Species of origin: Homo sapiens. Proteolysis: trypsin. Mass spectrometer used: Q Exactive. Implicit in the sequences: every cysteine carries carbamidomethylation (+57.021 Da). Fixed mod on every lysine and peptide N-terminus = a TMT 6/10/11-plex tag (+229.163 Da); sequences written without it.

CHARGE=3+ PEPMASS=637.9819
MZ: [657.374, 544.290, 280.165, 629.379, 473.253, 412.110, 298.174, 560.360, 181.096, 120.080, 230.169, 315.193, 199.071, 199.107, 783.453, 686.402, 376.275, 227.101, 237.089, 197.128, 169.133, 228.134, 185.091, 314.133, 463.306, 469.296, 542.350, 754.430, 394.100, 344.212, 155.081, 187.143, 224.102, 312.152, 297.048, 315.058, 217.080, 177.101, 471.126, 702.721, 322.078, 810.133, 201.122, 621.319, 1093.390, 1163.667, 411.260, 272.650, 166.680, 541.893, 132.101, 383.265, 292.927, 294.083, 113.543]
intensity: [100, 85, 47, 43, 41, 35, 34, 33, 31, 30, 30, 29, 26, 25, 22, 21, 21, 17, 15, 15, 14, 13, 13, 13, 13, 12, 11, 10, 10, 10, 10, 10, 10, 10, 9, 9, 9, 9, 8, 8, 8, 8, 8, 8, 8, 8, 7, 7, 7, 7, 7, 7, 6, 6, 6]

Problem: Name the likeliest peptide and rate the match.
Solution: NEALPVTLGFQTPES[Phospho]
Assignment confidence: very high, 99%

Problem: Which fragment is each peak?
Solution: 315.058 y2, 412.110 y3, 344.212 b1, 473.253 b2, 544.290 b3, 657.374 b4, 754.430 b5, 217.080 y2-H3PO4, 297.048 y2-H2O, 314.133 y3-H3PO4, 394.100 y3-H2O, 629.379 a4, 280.165 int(PVT-H2O), 298.174 int(PVT), 411.260 int(LPVT), 120.080 imm F, 230.169 cleaved tag

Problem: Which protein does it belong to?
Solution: Cytoskeleton-associated protein 2-like (CKAP2L, Q8IYA6), residues 731 to 745.

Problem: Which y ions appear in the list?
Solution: y2 and y3.

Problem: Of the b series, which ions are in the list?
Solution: b1, b2, b3, b4 and b5.

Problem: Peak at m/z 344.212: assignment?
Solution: m/z 344.212, ion b1, the first residue (N), charge 1+.